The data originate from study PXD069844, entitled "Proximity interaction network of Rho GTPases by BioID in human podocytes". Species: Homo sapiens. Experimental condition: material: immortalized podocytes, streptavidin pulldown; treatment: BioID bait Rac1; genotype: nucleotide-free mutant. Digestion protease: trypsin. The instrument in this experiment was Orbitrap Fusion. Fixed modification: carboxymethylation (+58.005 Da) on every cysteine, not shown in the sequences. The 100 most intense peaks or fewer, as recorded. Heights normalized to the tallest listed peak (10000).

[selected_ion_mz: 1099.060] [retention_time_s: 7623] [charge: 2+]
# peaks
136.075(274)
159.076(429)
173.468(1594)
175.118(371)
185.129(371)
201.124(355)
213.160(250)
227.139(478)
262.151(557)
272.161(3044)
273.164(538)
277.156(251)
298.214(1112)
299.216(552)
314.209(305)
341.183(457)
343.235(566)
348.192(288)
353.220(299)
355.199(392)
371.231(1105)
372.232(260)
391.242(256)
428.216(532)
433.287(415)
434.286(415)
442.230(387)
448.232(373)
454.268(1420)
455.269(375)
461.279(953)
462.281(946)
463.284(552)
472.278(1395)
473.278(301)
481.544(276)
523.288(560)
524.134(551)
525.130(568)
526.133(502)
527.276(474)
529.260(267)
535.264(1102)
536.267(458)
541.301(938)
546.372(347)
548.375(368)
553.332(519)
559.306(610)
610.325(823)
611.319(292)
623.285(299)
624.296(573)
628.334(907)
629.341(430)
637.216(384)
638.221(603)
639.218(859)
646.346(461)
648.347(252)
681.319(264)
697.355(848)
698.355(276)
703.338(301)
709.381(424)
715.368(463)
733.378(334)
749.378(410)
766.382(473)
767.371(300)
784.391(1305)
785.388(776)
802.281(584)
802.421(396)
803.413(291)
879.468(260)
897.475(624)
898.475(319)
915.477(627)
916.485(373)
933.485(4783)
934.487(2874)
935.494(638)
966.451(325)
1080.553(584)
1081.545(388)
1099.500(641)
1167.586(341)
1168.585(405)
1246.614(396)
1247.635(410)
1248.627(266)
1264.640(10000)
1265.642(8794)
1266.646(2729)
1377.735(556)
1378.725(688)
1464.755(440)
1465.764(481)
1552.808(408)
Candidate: SALVTSSSSLPSFPSTLSWSR
Match probability: 99%
Mods: none
Calculated mass: 2196.1063 Da
Share of listed intensity explained: 64%
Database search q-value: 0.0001
Source protein: ARF GTPase-activating protein GIT2 (GIT2, Q14161)
Position in protein: 551-571
Species: Homo sapiens
Observed mass: 2196.105 Da
Fragment matches: 159.076: b2+ | 175.118: y1+ | 185.129: int. AL | 201.124: int. VT | 213.160: int. LV | 262.151: y2+ | 272.161: b3+ | 273.164: b3+ iso1 | 314.209: int. LVT | 343.235: a4+ | 353.220: b4-H2O+ | 371.231: b4+ | 372.232: b4+ iso1 | 448.232: y3+ | 454.268: b5-H2O+ | 455.269: b5-H2O+ iso1 | 472.278: b5+ | 473.278: b5+ iso1 | 535.264: y4+ | 536.267: y4+ iso1 | 541.301: b6-H2O+ | 559.306: b6+ | 628.334: b7-H2O+ | 629.341: b7-H2O+ iso1 | 646.346: b7+ | 648.347: y5+ | 715.368: b8-H2O+ | 733.378: b8+ | 915.477: b10-H2O+ | 916.485: b10-H2O+ iso1 | 933.485: b10+ | 934.487: b10+ iso1 | 935.494: b10+ iso2 | 1080.553: y9+ | 1167.586: y10+ | 1168.585: y10+ iso1 | 1264.640: b13+ | 1265.642: b13+ iso1 | 1266.646: b13+ iso2 | 1377.735: y12+ | 1464.755: y13+ | 1465.764: y13+ iso1